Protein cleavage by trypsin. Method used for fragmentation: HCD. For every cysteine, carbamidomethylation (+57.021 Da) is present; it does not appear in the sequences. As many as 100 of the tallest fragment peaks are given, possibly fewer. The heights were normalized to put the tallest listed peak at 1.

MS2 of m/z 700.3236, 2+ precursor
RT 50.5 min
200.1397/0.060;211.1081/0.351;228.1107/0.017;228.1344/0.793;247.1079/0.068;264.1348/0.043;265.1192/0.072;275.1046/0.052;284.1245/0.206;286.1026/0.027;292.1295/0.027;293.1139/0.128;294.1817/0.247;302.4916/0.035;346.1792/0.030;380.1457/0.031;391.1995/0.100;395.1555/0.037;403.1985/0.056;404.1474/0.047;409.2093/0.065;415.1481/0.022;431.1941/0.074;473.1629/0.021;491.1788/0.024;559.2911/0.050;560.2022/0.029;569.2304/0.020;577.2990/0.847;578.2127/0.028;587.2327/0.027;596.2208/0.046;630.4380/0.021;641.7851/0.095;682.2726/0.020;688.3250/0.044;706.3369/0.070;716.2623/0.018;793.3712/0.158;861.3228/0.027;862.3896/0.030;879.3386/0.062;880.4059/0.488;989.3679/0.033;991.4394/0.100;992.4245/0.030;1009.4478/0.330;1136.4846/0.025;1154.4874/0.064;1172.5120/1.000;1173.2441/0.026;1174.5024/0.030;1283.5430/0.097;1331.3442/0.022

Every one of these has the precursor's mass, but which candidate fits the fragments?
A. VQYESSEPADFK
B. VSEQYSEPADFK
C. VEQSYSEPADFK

Choose A, VQYESSEPADFK.

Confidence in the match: 99%
Interpreted peaks:
294.1817	y(2) +FK
409.2093	y(3) +D
577.2990	y(5) +PA
706.3369	y(6) +E
793.3712	y(7) +S
880.4059	y(8) +S
1009.4478	y(9) +E
1172.5120	y(10) +Y
228.1344	b(2) +VQ
391.1995	b(3) +Y
991.4394	b(9)
559.2911	y(5)-H2O
688.3250	y(6)-H2O
862.3896	y(8)-H2O
992.4245	y(9)-NH3
1283.5430	y(11)-NH3
641.7851	y(11)-H2O++
211.1081	b(2)-NH3
200.1397	a(2)
264.1348	int QY-CO
265.1192	int YE-CO
275.1046	int YE-H2O
284.1245	int PAD
292.1295	int QY
293.1139	int YE
380.1457	int YES
431.1941	int PADF